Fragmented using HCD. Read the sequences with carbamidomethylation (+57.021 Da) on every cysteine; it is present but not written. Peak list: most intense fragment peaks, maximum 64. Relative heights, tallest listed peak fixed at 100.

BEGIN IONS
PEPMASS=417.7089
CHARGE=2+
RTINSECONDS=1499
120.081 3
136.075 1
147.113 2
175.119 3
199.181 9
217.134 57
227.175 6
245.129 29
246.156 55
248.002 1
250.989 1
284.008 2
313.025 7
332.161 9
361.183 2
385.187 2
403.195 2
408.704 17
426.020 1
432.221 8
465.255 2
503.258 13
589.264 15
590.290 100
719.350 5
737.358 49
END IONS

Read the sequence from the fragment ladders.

The 2+ precursor at m/z 417.7089 corresponds to a neutral mass of 833.403 Da.

y series, C-terminal residue first, counted from water plus a proton (19.018):
y1 175.119: +156.101 = R
y2 246.156: +71.037 = A
y3 361.183: +115.027 = D
y4 432.221: +71.038 = A
y5 503.258: +71.037 = A
y6 590.290: +87.032 = S
y7 737.358: +147.068 = F
What is left from the last y ion to MH+: 97.05 = P

In the b series, reading runs from the N-terminus and begins at a proton (1.007):
b2 245.129: +244.122 = a gap that could be F + P, or L/I + M
b3 332.161: +87.032 = S
b4 403.195: +71.034 = A
b? 589.264: +186.069 = a gap that could be W, or A + D, or E + G
Subtract the last b ion from the whole peptide (MH+, less water): 227.14 = a gap that could be A + R, or L/I + N, or Q + V

So the match is PFSAADAR, and its mass works out to 833.403 Da.

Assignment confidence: high
What each peak is:
ion	m/z
y(1)	175.119
y(2)	246.156
y(3)	361.183
y(4)	432.221
y(5)	503.258
y(6)	590.290
y(7)	737.358
b(2)	245.129
b(3)	332.161
b(4)	403.195
b(6)	589.264
y(7)-H2O	719.350
b(4)-H2O	385.187
a(2)	217.134
precursor-H2O^2	408.704
Imm-F	120.081